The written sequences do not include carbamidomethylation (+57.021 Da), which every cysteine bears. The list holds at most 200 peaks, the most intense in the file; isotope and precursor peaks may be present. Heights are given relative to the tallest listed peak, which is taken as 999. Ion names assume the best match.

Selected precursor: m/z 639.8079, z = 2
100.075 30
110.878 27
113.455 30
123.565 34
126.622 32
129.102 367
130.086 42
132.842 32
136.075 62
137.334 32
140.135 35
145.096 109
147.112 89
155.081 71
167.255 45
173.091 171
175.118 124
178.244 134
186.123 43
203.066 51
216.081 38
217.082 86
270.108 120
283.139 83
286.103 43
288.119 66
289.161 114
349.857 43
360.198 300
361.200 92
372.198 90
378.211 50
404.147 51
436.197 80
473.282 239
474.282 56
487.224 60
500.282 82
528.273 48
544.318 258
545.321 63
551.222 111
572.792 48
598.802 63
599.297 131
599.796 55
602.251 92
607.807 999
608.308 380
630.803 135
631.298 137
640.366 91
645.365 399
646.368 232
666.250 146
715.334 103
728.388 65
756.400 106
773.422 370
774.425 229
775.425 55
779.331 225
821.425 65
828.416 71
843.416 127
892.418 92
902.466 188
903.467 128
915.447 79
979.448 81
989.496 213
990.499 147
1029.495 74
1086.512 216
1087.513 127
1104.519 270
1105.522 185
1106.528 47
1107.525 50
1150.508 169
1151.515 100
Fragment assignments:
ion	m/z
y(1)	175.118
b(2)	186.123
b(3)-NH3	283.139
y(2)	289.161
y(3)-CH4SO	372.198
y(3)	436.197
y(4)-CH4SO	487.224
b(5)	500.282
y(4)	551.222
y(5)-CH4SO	602.251
p-CH4SO^2	607.807
p-CH4SO^2 13C	608.308
p-H2O^2	630.803
p-NH3^2	631.298
y(5)	666.250
y(6)-CH4SO	715.334
b(7)	728.388
y(6)	779.331
y(7)-CH4SO	828.416
b(8)	843.416
y(7)	892.418
y(8)-CH4SO	915.447
y(8)	979.448
y(9)-CH4SO	1029.495
y(10)-CH4SO	1086.512
y(10)-CH4SO 13C	1087.513
y(10)	1150.508
y(10) 13C	1151.515
Call: KGNSLIDDM[+15.9949]NR
Confidence: firm, 99%
Molecular formula: C50H87N17O20S
Theoretical neutral mass: 1277.6034 Da
Precursor error: -1.7 ppm
Explained intensity: 41%
Observed mass: 1277.601 Da
Residues the ladder does not order: none
Likely interfering peptide: ATDSEQTAIANR (2+), giving b(2) 173.091, b(3) 288.119, y(3) 360.198, y(4) 473.282, y(5) 544.318, y(6) 645.365, y(7) 773.422, y(8) 902.466, y(9) 989.496, y(10) 1104.519

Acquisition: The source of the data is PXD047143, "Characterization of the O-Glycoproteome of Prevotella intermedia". Sample origin: Prevotella intermedia ATCC 25611 = DSM 20706. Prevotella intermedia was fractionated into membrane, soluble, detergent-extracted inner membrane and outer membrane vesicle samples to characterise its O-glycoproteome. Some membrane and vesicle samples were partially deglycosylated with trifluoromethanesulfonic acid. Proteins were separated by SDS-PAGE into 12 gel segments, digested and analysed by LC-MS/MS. Sample details: strain: ATCC 25611. Protein cleavage by trypsin. Mass spectrometer: Orbitrap Fusion Lumos.